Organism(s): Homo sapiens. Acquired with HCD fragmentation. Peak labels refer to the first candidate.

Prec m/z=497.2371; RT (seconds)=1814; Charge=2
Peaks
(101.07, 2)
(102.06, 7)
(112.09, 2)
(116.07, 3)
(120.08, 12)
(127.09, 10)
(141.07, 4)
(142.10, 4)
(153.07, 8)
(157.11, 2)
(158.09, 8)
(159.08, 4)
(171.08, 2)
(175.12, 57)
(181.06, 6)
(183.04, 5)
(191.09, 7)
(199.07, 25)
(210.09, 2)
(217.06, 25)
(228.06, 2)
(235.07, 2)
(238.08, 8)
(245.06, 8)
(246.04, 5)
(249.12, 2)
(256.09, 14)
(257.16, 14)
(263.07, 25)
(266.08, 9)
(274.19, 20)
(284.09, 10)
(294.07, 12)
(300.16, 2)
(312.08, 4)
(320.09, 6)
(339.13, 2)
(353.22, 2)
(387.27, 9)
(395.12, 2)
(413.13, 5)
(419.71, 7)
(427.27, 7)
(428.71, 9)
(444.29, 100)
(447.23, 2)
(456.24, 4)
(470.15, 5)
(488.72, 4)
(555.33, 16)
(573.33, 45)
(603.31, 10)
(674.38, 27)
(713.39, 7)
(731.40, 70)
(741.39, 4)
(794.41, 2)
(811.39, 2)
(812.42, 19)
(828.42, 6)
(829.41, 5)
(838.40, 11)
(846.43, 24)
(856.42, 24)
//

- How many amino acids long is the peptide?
  Residue count: 9.

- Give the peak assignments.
  - y1, 175.12
- y2, 274.19
- y3, 387.27
- y4, 444.29
- y5, 573.33
- y6, 674.38
- y7, 731.40
- y8, 846.43
- b2, 263.07
- b3, 320.09
- y1-H2O, 157.11
- y1-NH3, 158.09
- y2-NH3, 257.16
- y4-NH3, 427.27
- y5-H2O, 555.33
- y7-H2O, 713.39
- y8-H2O, 828.42
- y8-NH3, 829.41
- b2-CH4SO, 199.07
- b2-H2O, 245.06
- b3-CH4SO, 256.09
- a2, 235.07
- precursor-NH3²⁺, 488.72
- int(GT-H2O), 141.07
- int(GT), 159.08
- int(EGL), 300.16
- E immonium, 102.06
- R-NH3 immonium, 112.09

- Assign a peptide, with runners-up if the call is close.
  M[Oxidation]DGTEGLVR
Confidence: 99%

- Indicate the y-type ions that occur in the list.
  y1, y2, y3, y4, y5, y6, y7 and y8.

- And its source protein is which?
  ATP synthase F(1) complex subunit beta, mitochondrial (ATP5F1B, P06576), residues 113 to 121.